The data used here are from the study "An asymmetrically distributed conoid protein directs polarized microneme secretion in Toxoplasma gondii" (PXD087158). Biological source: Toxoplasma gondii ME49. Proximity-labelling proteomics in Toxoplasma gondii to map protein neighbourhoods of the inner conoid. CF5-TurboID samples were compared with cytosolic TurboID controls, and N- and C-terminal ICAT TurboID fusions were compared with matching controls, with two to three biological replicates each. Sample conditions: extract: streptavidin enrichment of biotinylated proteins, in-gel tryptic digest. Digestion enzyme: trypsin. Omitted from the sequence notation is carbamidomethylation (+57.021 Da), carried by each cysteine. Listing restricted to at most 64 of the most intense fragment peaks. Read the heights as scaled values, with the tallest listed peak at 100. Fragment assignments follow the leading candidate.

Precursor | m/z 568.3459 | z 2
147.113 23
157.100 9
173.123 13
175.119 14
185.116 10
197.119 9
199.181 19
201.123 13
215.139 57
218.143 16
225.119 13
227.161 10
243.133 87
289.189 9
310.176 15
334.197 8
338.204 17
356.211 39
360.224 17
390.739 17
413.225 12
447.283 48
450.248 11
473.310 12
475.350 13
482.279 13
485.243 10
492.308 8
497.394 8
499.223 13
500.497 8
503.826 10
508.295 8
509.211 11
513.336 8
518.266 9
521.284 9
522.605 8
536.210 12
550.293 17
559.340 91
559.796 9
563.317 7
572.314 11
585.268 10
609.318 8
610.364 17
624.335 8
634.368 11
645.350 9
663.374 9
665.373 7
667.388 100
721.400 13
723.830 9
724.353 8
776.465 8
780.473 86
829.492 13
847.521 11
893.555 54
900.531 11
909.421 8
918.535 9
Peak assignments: 147.11 is y1 +K, 289.19 is y3 +AA, 360.22 is y4 +A, 473.31 is y5 +L, 610.36 is y6 +H, 667.39 is y7 +G, 334.20 is y7++, 780.47 is y8 +L, 390.74 is y8++, 893.56 is y9 +L, 447.28 is y9++, 503.83 is y10++ +L, 243.13 is b2 +EL, 663.37 is b6, 776.47 is b7 +L, 918.54 is b9 +AA, 201.12 is y2-NH3, 338.20 is b3-H2O, 829.49 is b8-H2O, 900.53 is b9-H2O, 215.14 is a2, 559.34 is prec-H2O++
First choice: ELLLGHLAAAK
Est. probability: 0.99
Not ruled out: none
Molecular formula: C52H90N14O14
Error: +1.0 ppm
Matched intensity: 60%
Protein match: Uncharacterized protein (TGME49_228150, S8F1C5)
Protein positions: 1722-1732
Organism: Toxoplasma gondii
Neutral mass: 1134.677 Da
Order taken from the database: none